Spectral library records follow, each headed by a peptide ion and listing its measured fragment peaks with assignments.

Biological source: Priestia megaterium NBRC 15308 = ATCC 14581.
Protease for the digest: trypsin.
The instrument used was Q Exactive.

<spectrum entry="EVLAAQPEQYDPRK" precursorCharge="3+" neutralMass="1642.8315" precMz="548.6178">
<Mz>115.087 129.066 129.102 130.086 131.081 136.076 138.091 143.081 147.113 155.118 156.102 157.133 159.076 166.050 173.128 175.119 183.077 183.113 185.128 195.112 199.108 200.102 201.123 208.108 209.092 211.107 212.139 214.118 227.102 229.118 240.098 240.133 242.113 254.161 256.162 258.144 260.124 272.171 296.196 313.187 324.191 355.161 364.149 374.240 382.256 383.238 389.145 395.232 400.266 407.155 463.219 489.266 616.227 633.251 637.338 678.346 737.381 738.384 743.299 806.413 904.416 935.457 1032.509 1143.543</Mz>
<y>338 223 364 194 129 128 424 420 217 364 382 732 341 247 273 349 436 1953 951 182 464 638 2493 280 157 567 192 154 714 530 276 143 424 1168 408 364 246 4192 385 316 1838 944 411 299 269 254 221 418 10000 273 139 196 130 1173 147 195 222 483 665 544 317 241 3013 376</y>
<ion>"int AA-CO" "" "y1-H2O" "y1-NH3" "" "Imm-Y" "" "int AA" "y1" "" "" "int LA-CO" "" "" "" "" "" "" "int LA" "" "int PE-CO" "int AQ" "a2" "" "int PE-H2O" "b2-H2O" "" "" "int PE" "b2" "" "" "" "int PR" "" "" "" "" "" "" "b3-H2O" "int QPE" "" "" "y3-H2O" "y3-NH3" "" "b4-H2O" "y3" "int QYD" "" "" "" "int PEQYD" "" "" "" "" "" "y6" "" "y7" "y8" "y9-NH3"</ion>
</spectrum>
How sure: 99%

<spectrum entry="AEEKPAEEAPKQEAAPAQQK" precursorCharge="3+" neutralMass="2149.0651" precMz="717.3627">
<Mz>155.081 169.097 173.092 186.123 201.087 222.123 226.154 239.114 239.150 240.097 240.134 241.081 257.123 257.161 258.144 259.092 275.171 297.155 297.190 298.138 312.119 329.181 330.128 336.203 351.166 368.190 369.173 381.173 385.221 386.202 409.171 422.205 425.211 427.181 443.221 470.223 474.264 476.746 498.219 537.266 554.294 555.281 571.319 608.302 625.329 626.320 642.354 696.364 713.393 737.351 755.357 793.416 824.415 833.411 842.437 921.474 953.468 955.432 970.491 1098.589 1122.530 1195.643 1266.676 1692.852</Mz>
<y>1061 2566 3032 742 4531 1997 3579 519 858 536 8037 674 622 1733 3093 593 920 2485 501 2084 1635 419 1887 611 663 870 1110 1125 930 1790 573 454 1460 1897 485 455 706 586 2469 542 1779 1229 10000 555 3157 1506 2161 941 1698 594 891 698 750 545 1377 793 2297 1252 570 579 1158 3591 692 2202</y>
<ion>"" "int PA" "a2" "" "b2" "" "int KP" "" "" "" "int AAP" "int EE-H2O" "int QQ" "y2-H2O" "y2-NH3" "int EE" "y2" "int PAQ" "int KPA" "int PAE" "b3-H2O" "" "b3" "" "" "int APAQ" "b7-H2O 2+" "" "y3-H2O" "y3-NH3" "" "" "int PAQQ" "int PAEE" "" "" "y4" "y9-H2O 2+" "int PAEEA" "b5-H2O" "y5-NH3" "b5" "y5" "b6-H2O" "y6-NH3" "b6" "y6" "y7-NH3" "y7" "b7-H2O" "b7" "" "" "" "y8" "" "y9-NH3" "b9" "y9" "y10" "" "y11" "y12" "y16"</ion>
</spectrum>
How sure: 99%

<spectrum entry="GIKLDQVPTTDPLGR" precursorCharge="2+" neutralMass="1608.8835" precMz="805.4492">
<Mz>115.087 118.711 120.081 129.102 143.118 145.097 172.108 173.092 175.119 183.149 197.166 201.125 203.120 211.144 213.086 224.176 226.118 231.114 232.139 242.186 244.093 259.110 268.166 270.180 277.633 281.198 285.191 304.132 323.171 326.170 342.181 343.162 357.175 357.216 382.244 394.280 412.294 415.180 424.267 425.251 442.277 480.259 497.282 509.308 527.277 556.341 567.312 584.341 726.438 736.435 754.439 812.429 838.440 856.452 955.520 1058.496 1066.554 1083.591 1198.606 1206.553 1221.102 1311.688</Mz>
<y>109 102 293 3264 360 360 323 728 915 563 264 142 175 409 244 337 280 149 312 187 318 634 110 191 117 243 105 298 172 262 149 406 366 317 178 587 773 262 321 309 10000 177 2754 111 744 313 305 425 169 135 134 169 291 4861 480 177 466 336 476 186 111 303</y>
<ion>"" "" "" "" "a2" "" "" "" "y1" "int PL-CO" "" "" "" "int PL" "int DP" "" "" "" "y2" "int IK" "int DQ" "" "int PLG" "" "" "b3-H2O" "" "" "" "int DPL" "" "int DQV" "int LDQ" "" "" "b4-H2O" "b4" "int PTTD" "y4-H2O" "y4-NH3" "y4" "" "" "b5-H2O" "" "" "" "" "" "b7-H2O" "b7" "" "y8-H2O" "y8" "y9" "" "y10-NH3" "" "y11" "" "" "y12"</ion>
</spectrum>
How sure: 99%

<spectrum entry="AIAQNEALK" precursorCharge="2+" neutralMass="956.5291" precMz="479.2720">
<Mz>67.464 69.070 70.066 72.081 84.045 84.081 86.097 89.071 101.071 102.056 104.053 110.071 114.091 129.102 130.086 136.076 147.113 157.133 166.050 173.092 183.076 185.128 200.102 201.087 226.082 244.093 260.196 278.152 279.156 315.128 331.233 373.220 426.163 574.315 773.412</Mz>
<y>271 197 191 373 260 699 7690 388 108 120 123 119 192 690 532 495 845 10000 107 129 259 2068 263 131 126 175 141 188 340 318 165 114 119 296 211</y>
<ion>"" "" "" "" "Imm-E-H2O" "Imm-K-NH3" "Imm-L/I" "" "Imm-Q" "Imm-E" "" "" "" "y1-H2O" "y1-NH3" "" "y1" "a2" "" "int EA-CO" "int EA-H2O" "b2" "int AQ" "int EA" "int NE-H2O" "int NE" "y2" "" "" "int NEA" "y3" "" "" "y5" "y7"</ion>
</spectrum>
How sure: 99%